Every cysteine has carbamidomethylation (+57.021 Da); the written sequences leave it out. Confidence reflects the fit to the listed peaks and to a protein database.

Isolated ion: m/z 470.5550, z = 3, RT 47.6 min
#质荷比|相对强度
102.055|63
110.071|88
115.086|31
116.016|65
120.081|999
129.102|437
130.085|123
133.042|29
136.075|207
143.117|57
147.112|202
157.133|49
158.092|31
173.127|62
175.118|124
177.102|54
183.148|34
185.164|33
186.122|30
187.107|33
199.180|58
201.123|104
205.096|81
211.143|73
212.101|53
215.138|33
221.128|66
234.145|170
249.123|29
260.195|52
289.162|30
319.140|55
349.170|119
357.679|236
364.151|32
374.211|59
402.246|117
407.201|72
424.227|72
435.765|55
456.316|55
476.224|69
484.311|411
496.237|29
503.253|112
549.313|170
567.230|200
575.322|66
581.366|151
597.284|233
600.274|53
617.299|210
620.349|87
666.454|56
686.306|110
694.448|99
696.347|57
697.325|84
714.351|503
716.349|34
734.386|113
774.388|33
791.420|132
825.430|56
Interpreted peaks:
y_1	147.112
y_2	234.145
y_3	349.170
y_4	496.237
y_5	597.284
y_6	696.347
b_3	407.201
b_4	567.230
y_1-H2O	129.102
y_1-NH3	130.085
immonium F	120.081
immonium C(cam)	133.042
immonium Y	136.075
Shortlist:
1. RSYCFVTFDSK: 99%
PTMs: only the fixed ones | Monoisotopic mass: 1408.6445 Da | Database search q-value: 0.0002 | Source protein: RRM domain-containing protein (100119193, A0A7M7H8J1) | Location: 278-288 | Order not fixed by the main ion series: R1-Y3
Another precursor seems to contribute: FGNAFLNR, charge 2, m/z 469.75; its peaks: y_1 175.118, b_2 205.096, y_2 289.162, b_3 319.140, y_3 402.246, y_4 549.313, y_5 620.349, y_6 734.386

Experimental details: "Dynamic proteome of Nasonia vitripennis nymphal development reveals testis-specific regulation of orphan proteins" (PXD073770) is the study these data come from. In terms of species, the sample is from Nasonia vitripennis. Digestion of the proteins employed trypsin. Recorded on Q Exactive HF.